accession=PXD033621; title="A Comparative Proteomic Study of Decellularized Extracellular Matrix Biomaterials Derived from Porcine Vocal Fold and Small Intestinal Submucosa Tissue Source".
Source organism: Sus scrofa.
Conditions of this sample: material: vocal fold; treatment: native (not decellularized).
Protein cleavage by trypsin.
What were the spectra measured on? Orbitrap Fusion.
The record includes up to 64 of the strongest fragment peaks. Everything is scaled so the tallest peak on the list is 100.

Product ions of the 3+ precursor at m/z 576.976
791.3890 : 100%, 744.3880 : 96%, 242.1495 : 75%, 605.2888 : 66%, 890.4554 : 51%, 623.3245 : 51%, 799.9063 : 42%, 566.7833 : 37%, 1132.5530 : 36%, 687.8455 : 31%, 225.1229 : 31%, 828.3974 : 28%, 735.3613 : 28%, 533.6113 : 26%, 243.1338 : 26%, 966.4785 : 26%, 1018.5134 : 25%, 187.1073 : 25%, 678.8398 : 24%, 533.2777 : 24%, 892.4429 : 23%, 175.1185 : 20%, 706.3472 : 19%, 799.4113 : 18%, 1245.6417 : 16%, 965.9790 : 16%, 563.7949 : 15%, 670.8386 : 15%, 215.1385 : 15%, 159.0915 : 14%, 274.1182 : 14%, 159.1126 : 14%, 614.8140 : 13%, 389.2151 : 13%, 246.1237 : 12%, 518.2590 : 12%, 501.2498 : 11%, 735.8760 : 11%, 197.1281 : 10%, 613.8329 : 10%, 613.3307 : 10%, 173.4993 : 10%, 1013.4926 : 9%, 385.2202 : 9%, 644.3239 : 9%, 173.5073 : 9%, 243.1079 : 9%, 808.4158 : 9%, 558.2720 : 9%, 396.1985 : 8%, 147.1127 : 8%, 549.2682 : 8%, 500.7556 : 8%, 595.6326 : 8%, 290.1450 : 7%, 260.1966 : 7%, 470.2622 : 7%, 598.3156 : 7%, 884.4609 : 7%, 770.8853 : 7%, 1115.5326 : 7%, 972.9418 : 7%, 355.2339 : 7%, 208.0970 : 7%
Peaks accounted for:
175.1185  y1
215.1385  LE-CO internal
225.1229  b2-NH3
242.1495  b2
243.1079  NQ internal
243.1338  LE internal
290.1450  y2
355.2339  b3
389.2151  y3
396.1985  y6²⁺
470.2622  LELN internal
500.7556  y8-H2O²⁺
501.2498  y8-NH3²⁺
518.2590  y4
558.2720  y9-NH3²⁺
566.7833  y9²⁺
605.2888  y5
614.8140  y10-NH3²⁺
623.3245  y10²⁺
678.8398  y11-H2O²⁺
687.8455  y11²⁺
735.8760  y12-NH3²⁺
744.3880  y12²⁺
791.3890  y6
799.4113  y13-H2O²⁺
799.9063  y13-NH3²⁺
808.4158  y13²⁺
890.4554  y7
1018.5134  y8
1115.5326  y9-NH3
1132.5530  y9
1245.6417  y10
Peptide matches:
1. IQLELNQVK[+58.0055]SEVDR (fair, 75%)